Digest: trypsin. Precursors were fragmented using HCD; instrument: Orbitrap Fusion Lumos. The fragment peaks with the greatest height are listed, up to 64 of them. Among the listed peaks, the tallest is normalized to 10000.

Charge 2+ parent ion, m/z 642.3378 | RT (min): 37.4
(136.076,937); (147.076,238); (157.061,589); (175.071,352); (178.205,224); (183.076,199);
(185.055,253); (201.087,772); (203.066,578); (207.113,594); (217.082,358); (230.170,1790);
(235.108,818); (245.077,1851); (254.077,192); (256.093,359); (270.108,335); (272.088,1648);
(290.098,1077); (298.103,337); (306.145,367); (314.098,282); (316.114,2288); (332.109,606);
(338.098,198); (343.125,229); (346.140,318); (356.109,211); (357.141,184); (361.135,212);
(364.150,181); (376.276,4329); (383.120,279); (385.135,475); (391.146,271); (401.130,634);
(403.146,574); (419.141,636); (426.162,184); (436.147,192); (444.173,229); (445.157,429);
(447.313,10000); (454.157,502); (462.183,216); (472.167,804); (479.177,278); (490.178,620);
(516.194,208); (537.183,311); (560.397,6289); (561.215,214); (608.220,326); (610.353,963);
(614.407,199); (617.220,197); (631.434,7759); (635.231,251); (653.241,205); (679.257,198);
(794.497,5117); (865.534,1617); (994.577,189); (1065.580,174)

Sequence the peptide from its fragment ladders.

The precursor has m/z 642.3378 and charge 2+, which gives a neutral mass of 1282.661 Da.

y series, C-terminal residue first, counted from water plus a proton (19.018):
y1 376.276: +357.258 = K(+229.16)
y2 447.313: +71.037 = A
y3 560.397: +113.084 = L/I
y4 631.434: +71.037 = A
y5 794.497: +163.063 = Y
y6 865.534: +71.037 = A
y7 994.577: +129.043 = E
From the final y ion to the whole peptide (MH+): 289.09 = a mass that would fit C(+57.02) + E

Reading the b ions from the N-terminus, with a proton (1.007) as the start:
b2 175.071: +174.064 = a mass that would fit S + S
b3 290.098: +115.027 = D
b4 419.141: +129.043 = E
b5 490.178: +71.037 = A
b6 653.241: +163.063 = Y

These steps get as far as {174.064}DEAYALAK[TMT6plex], leaving the gaps open. Read L as L or I.

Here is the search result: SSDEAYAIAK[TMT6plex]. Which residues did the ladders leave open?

SS weighs 174.064, for the gap of 174.064.
The peptide's calculated mass is 1282.661 Da.

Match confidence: confident, 99%
Annotated peaks: 136.076: Imm-Y, 147.076: a_2, 157.061: b_2-18, 175.071: b_2, 183.076: int. EA-18, 185.055: int. SD-18, 201.087: int. EA, 203.066: int. SD, 207.113: int. AY-28, 217.082: int. DE-28, 230.170: whole tag, 235.108: int. AY, 245.077: int. DE, 272.088: b_3-18, 290.098: b_3, 298.103: int. DEA-18, 306.145: int. AYA, 314.098: int. SDE-18, 316.114: int. DEA, 332.109: int. SDE, 346.140: int. EAY-18, 364.150: int. EAY, 376.276: y_1, 391.146: a_4, 401.130: b_4-18, 403.146: int. SDEA, 419.141: b_4, 447.313: y_2, 462.183: a_5, 472.167: b_5-18, 479.177: int. DEAY, 490.178: b_5, 560.397: y_3, 614.407: y_4-17, 631.434: y_4, 635.231: b_6-18, 653.241: b_6, 794.497: y_5, 865.534: y_6, 994.577: y_7